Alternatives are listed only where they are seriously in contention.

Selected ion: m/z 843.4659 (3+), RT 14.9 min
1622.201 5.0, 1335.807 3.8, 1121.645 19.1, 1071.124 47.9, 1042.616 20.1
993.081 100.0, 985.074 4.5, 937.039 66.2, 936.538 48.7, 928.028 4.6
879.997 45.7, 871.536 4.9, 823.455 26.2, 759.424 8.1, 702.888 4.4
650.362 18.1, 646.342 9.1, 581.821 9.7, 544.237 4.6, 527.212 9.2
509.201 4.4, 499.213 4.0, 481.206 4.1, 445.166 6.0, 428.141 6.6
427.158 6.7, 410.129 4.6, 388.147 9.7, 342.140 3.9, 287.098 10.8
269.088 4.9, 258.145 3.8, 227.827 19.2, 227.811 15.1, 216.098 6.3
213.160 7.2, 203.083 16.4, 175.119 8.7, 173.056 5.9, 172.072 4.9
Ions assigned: 175.119 (y(1)) | 650.362 (y(5)) | 581.821 (y(9)(2+)) | 646.342 (y(10)(2+)) | 702.888 (y(11)(2+)) | 759.424 (y(12)(2+)) | 823.455 (y(13)(2+)) | 879.997 (y(14)(2+)) | 936.538 (y(15)(2+)) | 993.081 (y(16)(2+)) | 1042.616 (y(17)(2+)) | 1071.124 (y(18)(2+)) | 1121.645 (y(19)(2+)) | 173.056 (b(2)) | 287.098 (b(3)) | 388.147 (b(4)) | 445.166 (b(5)) | 544.237 (b(6)) | 928.028 (y(15)-NH3(2+)) | 269.088 (b(3)-H2O) | 427.158 (b(5)-H2O) | 428.141 (b(5)-NH3) | 527.212 (b(6)-NH3) | 172.072 (int(GN)) | 213.160 (int(VL)) | 216.098 (int(NT)) | 258.145 (int(TGV)) | 937.039 (y(15)(2+) M+1)
Best hit: DGNTGVLLIQLLEQRLDNVVYR (confidence 99%)
Monoisotopic mass: 2527.3758 Da; Share of listed intensity explained: 85%; Bonds covered: 14 of 21; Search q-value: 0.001; Taxon: Campylobacter jejuni; Neutral mass: 2527.376 Da

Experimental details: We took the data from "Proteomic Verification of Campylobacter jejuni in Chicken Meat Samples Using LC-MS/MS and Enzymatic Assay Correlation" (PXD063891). organism=Campylobacter jejuni. Experimental condition: material: bacterial colonies isolated from retail chicken meat; medium: selective agar, microaerobic, 37 °C; extract: whole-cell lysate, in-gel trypsin digest. The protease here was trypsin. The data come from Orbitrap Exploris 240.